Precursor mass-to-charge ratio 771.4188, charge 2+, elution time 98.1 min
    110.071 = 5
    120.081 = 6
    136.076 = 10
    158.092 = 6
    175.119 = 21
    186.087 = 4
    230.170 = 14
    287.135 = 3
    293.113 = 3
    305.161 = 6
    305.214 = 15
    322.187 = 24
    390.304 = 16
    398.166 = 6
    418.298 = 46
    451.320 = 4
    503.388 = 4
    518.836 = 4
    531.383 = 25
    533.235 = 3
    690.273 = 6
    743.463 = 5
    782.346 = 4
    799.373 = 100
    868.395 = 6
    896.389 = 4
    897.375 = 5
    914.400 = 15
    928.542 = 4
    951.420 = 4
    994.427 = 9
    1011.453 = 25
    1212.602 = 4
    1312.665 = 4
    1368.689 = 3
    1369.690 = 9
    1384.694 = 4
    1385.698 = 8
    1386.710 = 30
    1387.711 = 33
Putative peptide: (+304.21)-LIPN(+0.98)GQYEFR (prob. 99%)
PTMs: a TMTpro tag on the N-terminus and deamidation on N4
Backbone bonds with an ion: 7 of 9
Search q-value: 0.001
Protein match: Titin (TTN, Q8WZ42)
Protein positions: 16490-16499
Protein's organism: Homo sapiens
Precursor neutral mass: 1540.823 Da
What each peak is:
- y1+, 175.119
- y2+, 322.187
- y6+, 799.373
- y7+, 914.400
- y8+, 1011.453
- b1+, 418.298
- b2+, 531.383
- b4+, 743.463
- b6+, 928.542
- y1-NH3+, 158.092
- y2-NH3+, 305.161
- y6-NH3+, 782.346
- y7-H2O+, 896.389
- y7-NH3+, 897.375
- y8-NH3+, 994.427
- a1+, 390.304
- a2+, 503.388
- int(GQ), 186.087
- int(YE), 293.113
- int(PN(+0.98)GQ), 398.166
- int(PN(+0.98)GQYE), 690.273
- immonium F, 120.081
- immonium Y, 136.076
- intact tag, 305.214

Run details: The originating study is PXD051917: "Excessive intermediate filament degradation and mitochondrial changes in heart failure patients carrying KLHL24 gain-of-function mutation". Species of origin: Homo sapiens. Cardiomyocytes were lysed in SDS, reduced, alkylated, digested with trypsin, labelled with TMTpro, pooled and split into 20 high-pH fractions. FFPE heart tissue was digested label-free. Both were run on nanoLC C18 with Orbitrap Exploris 480 DDA. Peptides were produced with trypsin as the protease. MS/MS on Orbitrap Exploris 480, fragmentation by HCD.